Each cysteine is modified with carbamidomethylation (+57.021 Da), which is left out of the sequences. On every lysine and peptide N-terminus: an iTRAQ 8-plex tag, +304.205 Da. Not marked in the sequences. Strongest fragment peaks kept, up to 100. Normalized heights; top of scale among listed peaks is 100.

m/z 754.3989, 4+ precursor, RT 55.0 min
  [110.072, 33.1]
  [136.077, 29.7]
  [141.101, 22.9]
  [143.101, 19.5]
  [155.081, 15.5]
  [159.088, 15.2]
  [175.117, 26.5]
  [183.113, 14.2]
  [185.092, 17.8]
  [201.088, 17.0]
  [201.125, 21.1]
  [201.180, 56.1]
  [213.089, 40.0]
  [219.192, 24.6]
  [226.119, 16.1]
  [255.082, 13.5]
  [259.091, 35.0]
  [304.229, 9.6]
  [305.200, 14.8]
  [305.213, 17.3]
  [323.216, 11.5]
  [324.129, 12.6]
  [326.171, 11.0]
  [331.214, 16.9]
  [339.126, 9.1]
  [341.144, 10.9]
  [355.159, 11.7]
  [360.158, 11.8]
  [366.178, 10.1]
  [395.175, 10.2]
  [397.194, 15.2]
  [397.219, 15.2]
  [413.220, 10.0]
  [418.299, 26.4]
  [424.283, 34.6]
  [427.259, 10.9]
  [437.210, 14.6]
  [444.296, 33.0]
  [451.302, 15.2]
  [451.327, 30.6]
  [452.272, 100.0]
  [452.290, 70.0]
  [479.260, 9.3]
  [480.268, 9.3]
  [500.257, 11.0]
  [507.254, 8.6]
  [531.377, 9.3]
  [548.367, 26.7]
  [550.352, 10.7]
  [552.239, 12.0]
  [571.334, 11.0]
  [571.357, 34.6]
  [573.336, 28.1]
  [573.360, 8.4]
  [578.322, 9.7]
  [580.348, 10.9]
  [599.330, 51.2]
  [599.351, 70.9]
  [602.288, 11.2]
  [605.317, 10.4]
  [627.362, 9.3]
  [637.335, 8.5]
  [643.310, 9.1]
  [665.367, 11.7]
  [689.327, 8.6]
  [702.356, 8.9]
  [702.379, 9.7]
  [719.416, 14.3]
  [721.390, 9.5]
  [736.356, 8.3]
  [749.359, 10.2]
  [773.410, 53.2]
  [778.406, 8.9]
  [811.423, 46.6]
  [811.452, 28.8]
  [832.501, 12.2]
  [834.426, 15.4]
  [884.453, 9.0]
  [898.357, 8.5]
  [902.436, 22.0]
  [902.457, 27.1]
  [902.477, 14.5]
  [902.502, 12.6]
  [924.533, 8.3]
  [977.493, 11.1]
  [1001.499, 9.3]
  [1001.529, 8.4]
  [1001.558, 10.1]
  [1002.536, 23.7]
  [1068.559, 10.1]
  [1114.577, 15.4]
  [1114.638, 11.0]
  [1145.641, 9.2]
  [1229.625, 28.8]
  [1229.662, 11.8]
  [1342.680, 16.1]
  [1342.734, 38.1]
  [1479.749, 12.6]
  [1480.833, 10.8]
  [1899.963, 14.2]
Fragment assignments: 175.117 [y1] | 331.214 [y3] | 444.296 [y4] | 573.336 [y5] | 702.379 [y6] | 773.410 [y7] | 902.457 [y8] | 1001.529 [y9] | 1229.625 [y11] | 1342.734 [y12] | 1002.536 [y19++] | 599.351 [b2] | 811.423 [b4] | 1068.559 [b7] | 1342.680 [b22++] | 427.259 [y4-NH3] | 884.453 [y8-H2O] | 424.283 [a1] | 571.357 [a2] | 226.119 [int. GPA] | 324.129 [int. DAH] | 326.171 [int. PDL] | 360.158 [int. FPD] | 366.178 [int. HLD] | 479.260 [int. HLDL] | 110.072 [H immonium] | 305.213 [cleaved tag]
Possible sequences:
  FFPDLSGPALDAHLDLVEAEELGVR (99%)
Mods: only the fixed ones; Chemical formula: C130[13C]7H212N33[15N]O42; Precursor mass error: -1.3 ppm; Explained intensity: 34%; Cleavages seen: 14 of 24; Precursor neutral mass: 3013.566 Da; Stretches of unproven order: F1-F2, P3-D4, L5-S6, P8-H13, D15-L16, G23-V24

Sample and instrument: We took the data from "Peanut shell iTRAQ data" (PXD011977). The sample was sourced from Arachis hypogaea. Conditions of this sample: run type: fraction series; material: shell; extract: high-pH reversed-phase peptide fraction; itraq channels: mixed treatment conditions. The protease used was trypsin. Spectra were acquired on TripleTOF 5600.